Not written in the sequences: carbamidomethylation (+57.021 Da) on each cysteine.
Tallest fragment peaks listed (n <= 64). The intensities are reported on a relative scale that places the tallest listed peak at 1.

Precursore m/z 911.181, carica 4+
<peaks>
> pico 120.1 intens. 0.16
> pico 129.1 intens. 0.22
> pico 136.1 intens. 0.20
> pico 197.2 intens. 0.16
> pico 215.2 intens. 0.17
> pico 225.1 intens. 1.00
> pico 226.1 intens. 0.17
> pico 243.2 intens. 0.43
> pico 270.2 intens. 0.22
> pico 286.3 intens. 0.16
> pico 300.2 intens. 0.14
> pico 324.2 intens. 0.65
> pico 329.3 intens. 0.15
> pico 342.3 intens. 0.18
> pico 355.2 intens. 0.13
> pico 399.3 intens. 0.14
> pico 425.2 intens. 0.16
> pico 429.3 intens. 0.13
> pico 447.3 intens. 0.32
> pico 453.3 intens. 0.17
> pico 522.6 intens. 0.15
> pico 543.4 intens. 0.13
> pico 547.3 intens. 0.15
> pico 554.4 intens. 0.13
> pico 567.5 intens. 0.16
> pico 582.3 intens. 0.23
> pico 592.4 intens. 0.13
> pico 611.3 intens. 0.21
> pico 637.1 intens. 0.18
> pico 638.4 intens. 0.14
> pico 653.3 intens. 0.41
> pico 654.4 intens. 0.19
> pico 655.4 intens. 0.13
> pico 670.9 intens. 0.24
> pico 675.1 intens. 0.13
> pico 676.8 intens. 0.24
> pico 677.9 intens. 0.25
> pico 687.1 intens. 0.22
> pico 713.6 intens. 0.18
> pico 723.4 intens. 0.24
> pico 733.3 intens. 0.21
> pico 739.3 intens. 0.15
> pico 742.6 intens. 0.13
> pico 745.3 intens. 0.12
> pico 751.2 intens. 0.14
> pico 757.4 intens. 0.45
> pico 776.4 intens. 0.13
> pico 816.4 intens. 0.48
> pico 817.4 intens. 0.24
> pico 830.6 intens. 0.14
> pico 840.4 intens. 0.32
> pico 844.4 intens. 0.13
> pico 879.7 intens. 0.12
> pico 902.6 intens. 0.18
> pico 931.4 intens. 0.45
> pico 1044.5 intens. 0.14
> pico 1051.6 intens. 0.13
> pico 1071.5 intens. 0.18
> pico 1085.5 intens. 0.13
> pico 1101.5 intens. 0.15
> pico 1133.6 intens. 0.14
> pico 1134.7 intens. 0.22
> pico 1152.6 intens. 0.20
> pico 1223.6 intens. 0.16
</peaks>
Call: SHVEEAYPGDILGLHNHGTIQIGDTFTQGEMM(+15.99)K [long shot] / SHVEEAYPGDIIGLHNHGTIQIGDTFTQGEMM(+15.99)K [long shot] / SHVEEAYPGDILGLHNHGTIQIGDTFTQGEM(+15.99)MK [long shot]
Observed mass: 3640.695 Da
Fragment ions, taking the likeliest candidate: b2 at 225.1; b3 at 324.2; b7 at 816.4; b21+++ at 757.4; b6 at 653.3; y7 at 840.4; b7 isotope at 817.4; b5 at 582.3; y1-H2O at 129.1; y5 at 611.3; immonium Y at 136.1; b6 isotope at 654.4; y9-NH3 or b20++ at 1071.5; b4 at 453.3; a2 at 197.2; y3 at 425.2; immonium F at 120.1; y6 at 739.3; b10++ at 543.4; y4 at 554.4; b10 at 1085.5

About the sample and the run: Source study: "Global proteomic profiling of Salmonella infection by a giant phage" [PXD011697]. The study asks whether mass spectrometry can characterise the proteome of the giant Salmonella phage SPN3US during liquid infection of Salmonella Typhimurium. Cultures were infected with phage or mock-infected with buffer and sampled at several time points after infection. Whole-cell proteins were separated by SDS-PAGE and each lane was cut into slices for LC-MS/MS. Recorded for this sample: organism: Salmonella enterica serovar Typhimurium; material: cells; medium: M9CA medium with glucose. The peptides result from digestion with trypsin. The spectra were recorded on Orbitrap Fusion Lumos. Fragment masses are of low resolution, good to about 0.5 m/z.